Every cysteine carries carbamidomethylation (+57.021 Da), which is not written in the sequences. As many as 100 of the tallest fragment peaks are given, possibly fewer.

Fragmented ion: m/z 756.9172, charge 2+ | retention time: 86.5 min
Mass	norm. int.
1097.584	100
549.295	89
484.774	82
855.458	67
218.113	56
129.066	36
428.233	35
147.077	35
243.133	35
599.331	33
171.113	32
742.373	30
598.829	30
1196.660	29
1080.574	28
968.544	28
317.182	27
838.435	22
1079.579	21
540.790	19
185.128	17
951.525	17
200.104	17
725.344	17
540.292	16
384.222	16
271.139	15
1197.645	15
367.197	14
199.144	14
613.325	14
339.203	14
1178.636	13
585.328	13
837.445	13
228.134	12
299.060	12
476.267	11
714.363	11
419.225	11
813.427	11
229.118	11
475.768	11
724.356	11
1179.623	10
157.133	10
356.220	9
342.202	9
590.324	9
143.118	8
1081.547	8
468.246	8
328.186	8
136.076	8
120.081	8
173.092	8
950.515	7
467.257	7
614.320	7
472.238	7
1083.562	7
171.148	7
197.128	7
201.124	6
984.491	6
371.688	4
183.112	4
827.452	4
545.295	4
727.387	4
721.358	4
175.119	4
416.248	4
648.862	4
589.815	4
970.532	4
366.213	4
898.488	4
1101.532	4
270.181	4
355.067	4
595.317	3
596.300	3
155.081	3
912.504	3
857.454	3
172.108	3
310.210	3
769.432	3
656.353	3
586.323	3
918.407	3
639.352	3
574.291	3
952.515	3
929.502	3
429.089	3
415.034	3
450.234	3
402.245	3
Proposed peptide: QAAITQELLEVVAGA
Confidence: firm, 99%
Not ruled out: n/a
PTMs: none
Chemical formula: C66H113N17O23
Error: +0.2 ppm
Share of listed intensity explained: 60%
Bonds covered: 11 of 14
Taxon: Synechocystis sp.
Observed mass: 1511.820 Da
Termini: one end was not made by the enzyme
Order not shown by the fragments: Q1-A2, T5-Q6, G14-A15
Assigned peaks:
- b10+, 1097.584
- b8+, 855.458
- y3+, 218.113
- y2-H2O+, 129.066
- y2+, 147.077
- int. EL, 243.133
- int. VA, 171.113
- b7+, 742.373
- b11+, 1196.660
- b10-NH3+, 1080.574
- b9+, 968.544
- y4+, 317.182
- b8-NH3+, 838.435
- b10-H2O+, 1079.579
- int. AI, 185.128
- b9-NH3+, 951.525
- b2+, 200.104
- b7-NH3+, 725.344
- b4+, 384.222
- b3+, 271.139
- b4-NH3+, 367.197
- int. VV, 199.144
- b6+, 613.325
- b11-H2O+, 1178.636
- b8-H2O+, 837.445
- int. VAG, 228.134
- int. EV, 229.118
- b7-H2O+, 724.356
- b11-NH3+, 1179.623
- int. AI-CO, 157.133
- int. ELL, 356.220
- int. LEV, 342.202
- int. VA-CO, 143.118
- b5-NH3+, 468.246
- int. EVV, 328.186
- b9-H2O+, 950.515
- b5-H2O+, 467.257
- int. ITQE, 472.238
- int. VV-CO, 171.148
- int. EV-CO, 201.124
- y6+, 545.295
- y5+, 416.248
- b4-H2O+, 366.213
- int. VVA, 270.181
- b6-H2O+, 595.317
- b6-NH3+, 596.300
- a2+, 172.108

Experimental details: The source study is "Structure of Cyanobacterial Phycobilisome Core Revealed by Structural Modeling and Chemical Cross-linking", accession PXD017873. Sample organism: Synechocystis sp. PCC 6803 substr. GT-S. Sample conditions: treatment: BS3 chemical cross-linking. Digestion of the proteins employed trypsin. The peptides were measured on Q Exactive HF.